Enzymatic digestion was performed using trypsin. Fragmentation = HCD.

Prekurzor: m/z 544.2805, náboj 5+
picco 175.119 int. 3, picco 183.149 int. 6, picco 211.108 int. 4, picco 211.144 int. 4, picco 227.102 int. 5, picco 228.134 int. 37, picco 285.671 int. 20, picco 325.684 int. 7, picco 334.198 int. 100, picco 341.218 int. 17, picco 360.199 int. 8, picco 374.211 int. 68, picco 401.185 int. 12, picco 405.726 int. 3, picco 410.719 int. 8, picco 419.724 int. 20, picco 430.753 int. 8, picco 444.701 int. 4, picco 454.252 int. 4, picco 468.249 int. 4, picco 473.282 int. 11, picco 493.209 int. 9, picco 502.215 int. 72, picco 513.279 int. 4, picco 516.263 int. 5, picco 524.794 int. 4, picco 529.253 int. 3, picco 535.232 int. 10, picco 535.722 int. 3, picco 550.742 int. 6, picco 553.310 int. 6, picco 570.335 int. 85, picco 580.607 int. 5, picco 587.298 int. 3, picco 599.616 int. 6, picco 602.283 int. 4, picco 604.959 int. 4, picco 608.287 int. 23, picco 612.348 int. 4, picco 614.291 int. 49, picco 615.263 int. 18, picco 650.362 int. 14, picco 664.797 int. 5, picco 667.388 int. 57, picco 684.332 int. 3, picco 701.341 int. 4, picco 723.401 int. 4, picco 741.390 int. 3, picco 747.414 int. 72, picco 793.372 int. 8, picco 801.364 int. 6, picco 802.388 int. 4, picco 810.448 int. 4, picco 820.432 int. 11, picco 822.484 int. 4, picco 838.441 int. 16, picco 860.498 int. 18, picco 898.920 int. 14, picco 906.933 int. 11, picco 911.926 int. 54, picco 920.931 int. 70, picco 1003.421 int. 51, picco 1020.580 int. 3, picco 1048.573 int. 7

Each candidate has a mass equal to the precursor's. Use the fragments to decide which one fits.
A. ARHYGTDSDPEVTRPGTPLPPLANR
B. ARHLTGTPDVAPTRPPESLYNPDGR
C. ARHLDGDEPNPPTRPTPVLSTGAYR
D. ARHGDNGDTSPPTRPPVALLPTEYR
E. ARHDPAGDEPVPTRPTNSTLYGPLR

A, namely ARHYGTDSDPEVTRPGTPLPPLANR.

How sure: secure
Ion assignments:
* 334.198 = y6++
* 570.335 = y5
* 502.215 = b9++
* 920.931 = b17++
* 667.388 = y6
* 911.926 = b17-H2O++
* 1003.421 = b9
* 614.291 = b17+++
* 285.671 = y5++
* 615.263 = b11++
* 860.498 = y8-NH3
* 650.362 = y6-NH3
* 401.185 = b7++
* 473.282 = y4
* 493.209 = b9-H2O++
* 430.753 = y8-NH3++
* 793.372 = b14++
* 360.199 = y3
* 325.684 = y6-NH3++
* 553.310 = y5-NH3
* 550.742 = b10++
* 801.364 = b7
* 183.149 = internal-PL-CO
* 664.797 = b12++
* 227.102 = internal-PE
* 580.607 = b16+++
* 444.701 = b8++
* 211.144 = internal-PL
* 175.119 = y1
* 529.253 = b14+++
* 684.332 = b19+++